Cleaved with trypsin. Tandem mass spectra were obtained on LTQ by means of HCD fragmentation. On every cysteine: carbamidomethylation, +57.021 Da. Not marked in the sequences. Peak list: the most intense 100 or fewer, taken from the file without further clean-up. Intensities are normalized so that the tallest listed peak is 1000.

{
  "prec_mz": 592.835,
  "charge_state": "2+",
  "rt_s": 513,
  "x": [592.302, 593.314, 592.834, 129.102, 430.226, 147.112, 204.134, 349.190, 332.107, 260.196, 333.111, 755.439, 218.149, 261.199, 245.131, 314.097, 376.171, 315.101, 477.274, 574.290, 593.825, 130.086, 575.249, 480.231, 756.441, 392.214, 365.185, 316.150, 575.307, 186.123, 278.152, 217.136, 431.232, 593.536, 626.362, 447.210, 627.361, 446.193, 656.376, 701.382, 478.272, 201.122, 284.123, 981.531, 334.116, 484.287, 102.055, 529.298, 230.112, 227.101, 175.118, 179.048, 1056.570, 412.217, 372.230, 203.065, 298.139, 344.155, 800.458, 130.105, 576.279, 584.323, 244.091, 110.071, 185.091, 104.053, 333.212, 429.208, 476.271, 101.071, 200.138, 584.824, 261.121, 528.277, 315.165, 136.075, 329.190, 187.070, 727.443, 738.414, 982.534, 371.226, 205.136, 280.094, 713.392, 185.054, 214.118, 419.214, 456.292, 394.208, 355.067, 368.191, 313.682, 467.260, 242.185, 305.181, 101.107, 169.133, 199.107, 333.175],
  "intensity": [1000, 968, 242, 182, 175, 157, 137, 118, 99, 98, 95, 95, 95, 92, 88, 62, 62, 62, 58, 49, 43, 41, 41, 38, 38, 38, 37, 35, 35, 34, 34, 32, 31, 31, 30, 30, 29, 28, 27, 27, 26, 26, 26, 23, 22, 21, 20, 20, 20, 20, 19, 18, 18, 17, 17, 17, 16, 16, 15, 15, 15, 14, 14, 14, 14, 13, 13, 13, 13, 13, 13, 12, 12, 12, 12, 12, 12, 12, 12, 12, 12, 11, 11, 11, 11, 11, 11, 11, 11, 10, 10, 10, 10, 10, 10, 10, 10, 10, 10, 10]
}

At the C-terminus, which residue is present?
It is lysine (K).

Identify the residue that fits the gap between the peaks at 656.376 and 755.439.
Subtraction gives 99.063, which matches the residue mass of valine (V) (99.068).

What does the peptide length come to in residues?
12 residues in total.

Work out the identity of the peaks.
ion	m/z
y1 +K	147.11
y2 +G	204.13
y3 +E	333.18
y4 +P	430.23
y5 +V	529.30
y7 +TA	701.38
y8 +V	800.46
y11 +GAQ	1056.57
b2 +KG	186.12
b5 +AQV	484.29
b7 +TA	656.38
b8 +V	755.44
b10 +PE	981.53
y1-18	129.10
y1-17	130.09
y3-18	315.17
y3-17	316.15
y4-18	412.22
y8-17^2	392.21
b4-17	368.19
b5-17	467.26
b8-17	738.41
a1	101.11
a5	456.29
a8	727.44
precursor-17^2	584.32
precursor^2	592.83
PEG internal	284.12
VTAV internal	371.23
imm Q	101.07
imm E	102.06
y1-18 13C	130.11
y2 13C	205.14
y4 13C	431.23
precursor-17^2 13C	584.82
b8 13C	756.44
b10 13C	982.53

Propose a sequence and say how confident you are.
KGAQVTAVPEGK (almost certain, 99%)

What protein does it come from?
Leucine--tRNA ligase, cytoplasmic (At1g09620, F4I116), residues 927 to 938 (other genes whose proteins hold it: 4).

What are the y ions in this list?
y1, y2, y3, y4, y5, y7, y8 and y11.